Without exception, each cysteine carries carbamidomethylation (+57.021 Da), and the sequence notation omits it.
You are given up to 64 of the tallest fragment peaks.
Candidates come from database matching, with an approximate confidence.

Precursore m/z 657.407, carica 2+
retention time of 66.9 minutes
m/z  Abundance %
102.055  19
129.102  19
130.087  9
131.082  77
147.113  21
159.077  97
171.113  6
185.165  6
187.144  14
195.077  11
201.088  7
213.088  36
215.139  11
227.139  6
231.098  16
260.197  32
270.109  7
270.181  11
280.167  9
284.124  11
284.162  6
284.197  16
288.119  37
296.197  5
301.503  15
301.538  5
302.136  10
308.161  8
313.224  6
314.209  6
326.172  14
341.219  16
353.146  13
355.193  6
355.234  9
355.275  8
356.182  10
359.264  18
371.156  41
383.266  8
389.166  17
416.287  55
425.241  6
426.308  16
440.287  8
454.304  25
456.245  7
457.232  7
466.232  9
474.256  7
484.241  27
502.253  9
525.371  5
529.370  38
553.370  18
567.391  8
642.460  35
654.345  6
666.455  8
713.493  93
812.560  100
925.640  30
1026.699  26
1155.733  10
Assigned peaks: 147.11 is y1, 260.20 is y2, 359.26 is y3, 416.29 is y4, 529.37 is y5, 642.46 is y6, 713.49 is y7, 812.56 is y8, 925.64 is y9, 1026.70 is y10, 1155.73 is y11, 159.08 is b2, 288.12 is b3, 389.17 is b4, 502.25 is b5, 129.10 is y1-H2O, 130.09 is y1-NH3, 270.11 is b3-H2O, 371.16 is b4-H2O, 484.24 is b5-H2O, 654.35 is b7-H2O, 131.08 is a2, 474.26 is a5, 171.11 is internal VA, 187.14 is internal TL-CO, 201.09 is internal AE, 213.09 is internal ET-H2O, 215.14 is internal TL, 231.10 is internal ET, 270.18 is internal LGV, 284.12 is internal AET-H2O, 284.20 is internal LVA, 296.20 is internal TLV-H2O, 302.14 is internal AET, 314.21 is internal TLV, 355.23 is internal ALLG, 383.27 is internal LLGV, 102.06 is Imm-E
Peptide matches: {"SAETLVALLGVLK": "99%"}
Elemental formula: C60H108N14O18
Calculated monoisotopic mass: 1312.7966 Da
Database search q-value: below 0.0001
Precursor neutral mass: 1312.799 Da
Order taken from the database: S1-A2

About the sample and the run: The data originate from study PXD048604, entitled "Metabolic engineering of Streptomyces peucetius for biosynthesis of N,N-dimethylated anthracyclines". Sample from Streptomyces peucetius subsp. caesius. Proteolysis was carried out with trypsin. Mass spectrometer Q Exactive HF, fragmentation HCD.